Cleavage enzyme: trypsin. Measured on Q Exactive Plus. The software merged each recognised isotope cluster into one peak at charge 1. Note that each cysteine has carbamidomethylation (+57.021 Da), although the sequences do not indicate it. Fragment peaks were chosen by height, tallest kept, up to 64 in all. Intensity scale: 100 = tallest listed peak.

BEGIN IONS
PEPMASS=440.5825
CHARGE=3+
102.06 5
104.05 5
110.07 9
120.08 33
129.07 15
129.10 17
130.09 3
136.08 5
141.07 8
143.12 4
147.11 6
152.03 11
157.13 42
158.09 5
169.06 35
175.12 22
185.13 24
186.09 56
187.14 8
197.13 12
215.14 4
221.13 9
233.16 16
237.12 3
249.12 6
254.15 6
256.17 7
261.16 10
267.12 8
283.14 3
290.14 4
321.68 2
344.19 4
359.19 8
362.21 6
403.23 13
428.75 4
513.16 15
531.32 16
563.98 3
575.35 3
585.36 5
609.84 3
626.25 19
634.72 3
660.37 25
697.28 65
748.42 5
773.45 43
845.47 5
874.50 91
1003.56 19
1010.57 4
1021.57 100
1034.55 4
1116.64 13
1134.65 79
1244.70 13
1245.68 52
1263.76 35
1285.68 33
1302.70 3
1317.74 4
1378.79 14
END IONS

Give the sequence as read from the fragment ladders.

A neutral mass of 1318.726 Da follows from the precursor at m/z 440.5825 with charge 3+.

y series, reading in from the C-terminus, initial value water plus a proton (19.018):
y1 175.12: +156.10 = R
y2 290.14: +115.02 = D
y3 403.23: +113.09 = L/I
y4 531.32: +128.09 = K
y6 773.45: +242.13 = a mass that would fit E + L/I, or K + N
y7 874.50: +101.05 = T
y8 1021.57: +147.07 = F
y9 1134.65: +113.08 = L/I
MH+ exceeds the last y ion by 185.08, corresponding to a mass that would fit A + N, or G + Q

b ions: N-terminus first, starting mass one proton (1.007):
b2 186.09: +185.08 = a mass that would fit A + N, or G + Q
b(n) 660.37: +474.28 = residues left unassigned

The complement of y 773.45 lies 113.08 from b 660.37: L/I
The complement of y 531.32 lies 129.05 from b 660.37: E

From these steps alone: [gap 185.08]LFTLEKLDR. Each L may be isoleucine.

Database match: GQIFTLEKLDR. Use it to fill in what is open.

- GQ: calculated 185.080, observed 185.08
Calculated mass 1318.725 Da; observed 1318.726 Da.

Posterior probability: 0.99
Peak identities: [(1021.57, "y8"), (874.50, "y7"), (1134.65, "y9"), (186.09, "b2"), (1245.68, "y10-NH3"), (773.45, "y6"), (169.06, "b2-NH3"), (120.08, "imm(F)"), (660.37, "b6"), (175.12, "y1"), (1003.56, "y8-H2O"), (233.16, "int(IF-CO)"), (531.32, "y4"), (403.23, "y3"), (1244.70, "y10-H2O"), (1116.64, "y9-H2O"), (197.13, "int(TL-H2O)"), (261.16, "int(IF)"), (221.13, "int(FT-CO)"), (187.14, "int(TL-CO)"), (362.21, "int(IFT)"), (249.12, "int(FT)"), (158.09, "a2"), (102.06, "imm(E)"), (344.19, "int(IFT-H2O)"), (215.14, "int(TL)"), (428.75, "y7-H2O²⁺"), (290.14, "y2"), (321.68, "y5-H2O²⁺")]